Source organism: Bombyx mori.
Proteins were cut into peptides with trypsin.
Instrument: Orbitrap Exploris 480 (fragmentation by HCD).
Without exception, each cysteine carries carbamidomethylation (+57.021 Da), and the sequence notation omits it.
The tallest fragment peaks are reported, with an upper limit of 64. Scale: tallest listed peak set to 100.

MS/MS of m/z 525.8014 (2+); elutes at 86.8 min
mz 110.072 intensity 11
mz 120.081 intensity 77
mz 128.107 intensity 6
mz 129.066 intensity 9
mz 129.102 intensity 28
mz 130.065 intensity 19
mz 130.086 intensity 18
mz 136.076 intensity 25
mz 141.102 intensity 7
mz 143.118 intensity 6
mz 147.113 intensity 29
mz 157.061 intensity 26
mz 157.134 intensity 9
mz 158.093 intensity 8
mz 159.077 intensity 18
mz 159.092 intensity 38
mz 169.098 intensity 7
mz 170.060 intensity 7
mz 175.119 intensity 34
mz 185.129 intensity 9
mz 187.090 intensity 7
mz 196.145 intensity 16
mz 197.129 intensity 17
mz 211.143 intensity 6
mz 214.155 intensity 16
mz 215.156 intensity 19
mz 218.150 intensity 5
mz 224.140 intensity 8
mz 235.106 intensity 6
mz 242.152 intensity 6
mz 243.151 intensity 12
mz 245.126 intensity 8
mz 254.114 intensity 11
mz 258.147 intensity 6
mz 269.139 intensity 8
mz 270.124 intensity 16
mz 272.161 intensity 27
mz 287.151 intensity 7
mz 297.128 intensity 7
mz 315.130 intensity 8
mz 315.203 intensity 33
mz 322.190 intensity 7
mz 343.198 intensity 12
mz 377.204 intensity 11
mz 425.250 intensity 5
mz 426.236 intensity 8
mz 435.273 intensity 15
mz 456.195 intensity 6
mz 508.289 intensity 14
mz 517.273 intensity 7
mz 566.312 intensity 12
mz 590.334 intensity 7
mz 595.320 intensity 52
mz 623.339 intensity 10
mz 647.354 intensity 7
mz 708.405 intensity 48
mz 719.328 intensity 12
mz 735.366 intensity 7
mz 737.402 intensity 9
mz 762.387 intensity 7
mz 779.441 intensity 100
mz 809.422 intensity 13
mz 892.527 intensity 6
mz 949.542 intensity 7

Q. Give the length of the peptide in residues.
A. A total of 10 residues.

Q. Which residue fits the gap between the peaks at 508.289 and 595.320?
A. Subtraction gives 87.031, which matches the residue mass of serine (S) (87.032).

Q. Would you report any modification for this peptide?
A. No, none to report.

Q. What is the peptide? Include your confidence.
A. TGIALSFVSR
Chance of being right: 99%

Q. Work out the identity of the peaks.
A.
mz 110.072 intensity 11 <n/a>
mz 120.081 intensity 77 <immonium F>
mz 128.107 intensity 6 <n/a>
mz 129.066 intensity 9 <n/a>
mz 129.102 intensity 28 <n/a>
mz 130.065 intensity 19 <n/a>
mz 130.086 intensity 18 <n/a>
mz 136.076 intensity 25 <n/a>
mz 141.102 intensity 7 <n/a>
mz 143.118 intensity 6 <n/a>
mz 147.113 intensity 29 <n/a>
mz 157.061 intensity 26 <n/a>
mz 157.134 intensity 9 <int IA-CO>
mz 158.093 intensity 8 <y1-NH3>
mz 159.077 intensity 18 <b2>
mz 159.092 intensity 38 <n/a>
mz 169.098 intensity 7 <n/a>
mz 170.060 intensity 7 <n/a>
mz 175.119 intensity 34 <y1>
mz 185.129 intensity 9 <int IA>
mz 187.090 intensity 7 <n/a>
mz 196.145 intensity 16 <n/a>
mz 197.129 intensity 17 <n/a>
mz 211.143 intensity 6 <n/a>
mz 214.155 intensity 16 <n/a>
mz 215.156 intensity 19 <n/a>
mz 218.150 intensity 5 <n/a>
mz 224.140 intensity 8 <n/a>
mz 235.106 intensity 6 <int SF>
mz 242.152 intensity 6 <int GIA>
mz 243.151 intensity 12 <n/a>
mz 245.126 intensity 8 <y2-NH3>
mz 254.114 intensity 11 <n/a>
mz 258.147 intensity 6 <n/a>
mz 269.139 intensity 8 <n/a>
mz 270.124 intensity 16 <n/a>
mz 272.161 intensity 27 <b3>
mz 287.151 intensity 7 <n/a>
mz 297.128 intensity 7 <n/a>
mz 315.130 intensity 8 <n/a>
mz 315.203 intensity 33 <a4>
mz 322.190 intensity 7 <n/a>
mz 343.198 intensity 12 <b4>
mz 377.204 intensity 11 <n/a>
mz 425.250 intensity 5 <n/a>
mz 426.236 intensity 8 <n/a>
mz 435.273 intensity 15 <n/a>
mz 456.195 intensity 6 <n/a>
mz 508.289 intensity 14 <y4>
mz 517.273 intensity 7 <n/a>
mz 566.312 intensity 12 <n/a>
mz 590.334 intensity 7 <n/a>
mz 595.320 intensity 52 <y5>
mz 623.339 intensity 10 <n/a>
mz 647.354 intensity 7 <n/a>
mz 708.405 intensity 48 <y6>
mz 719.328 intensity 12 <n/a>
mz 735.366 intensity 7 <n/a>
mz 737.402 intensity 9 <n/a>
mz 762.387 intensity 7 <n/a>
mz 779.441 intensity 100 <y7>
mz 809.422 intensity 13 <n/a>
mz 892.527 intensity 6 <y8>
mz 949.542 intensity 7 <y9>

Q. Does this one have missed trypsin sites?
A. None.